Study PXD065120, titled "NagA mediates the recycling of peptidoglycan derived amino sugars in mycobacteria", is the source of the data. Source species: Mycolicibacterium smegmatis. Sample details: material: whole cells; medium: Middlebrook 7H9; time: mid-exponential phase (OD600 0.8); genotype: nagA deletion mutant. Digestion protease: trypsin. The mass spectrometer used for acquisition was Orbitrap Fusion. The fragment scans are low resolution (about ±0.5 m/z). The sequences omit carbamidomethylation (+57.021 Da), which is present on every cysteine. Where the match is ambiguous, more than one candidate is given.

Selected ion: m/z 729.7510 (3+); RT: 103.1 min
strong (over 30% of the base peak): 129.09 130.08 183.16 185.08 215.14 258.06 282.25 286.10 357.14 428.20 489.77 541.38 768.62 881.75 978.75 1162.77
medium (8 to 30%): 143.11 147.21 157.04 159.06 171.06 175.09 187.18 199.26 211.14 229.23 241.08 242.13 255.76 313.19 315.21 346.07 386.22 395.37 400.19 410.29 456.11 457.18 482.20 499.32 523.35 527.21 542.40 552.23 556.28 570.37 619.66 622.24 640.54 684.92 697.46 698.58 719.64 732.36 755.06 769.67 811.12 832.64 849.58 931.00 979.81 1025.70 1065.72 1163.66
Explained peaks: 147.21 y1+; 541.38 y5+; 640.54 y6+; 697.46 y7+; 768.62 y8+; 881.75 y9+; 978.75 y10+; 489.77 y10++; 1065.72 y11+; 1162.77 y12+; 215.14 b2+; 286.10 b3+; 357.14 b4+; 456.11 b5+; 527.21 b6+; 129.09 y1-H2O+; 313.19 y3-H2O+; 523.35 y5-H2O+; 187.18 a2+; 258.06 a3+; 499.32 a6+; 570.37 a7+; 542.40 y5+ iso1; 769.67 y8+ iso1; 979.81 y10+ iso1; 1163.66 y12+ iso1
Top candidate: VDAAVAAGEQLPSPLAGVPLALK
Confidence in the match: very strong, 98%
Molecular formula: C99H167N25O30; Monoisotopic mass: 2186.2311 Da; Intensity explained: 53%; Bonds covered: 14 of 22; Source protein: Glutamyl-tRNA(Gln) amidotransferase subunit A (gatA, I7FB57); Protein's organism: Mycolicibacterium smegmatis; Neutral mass: 2186.231 Da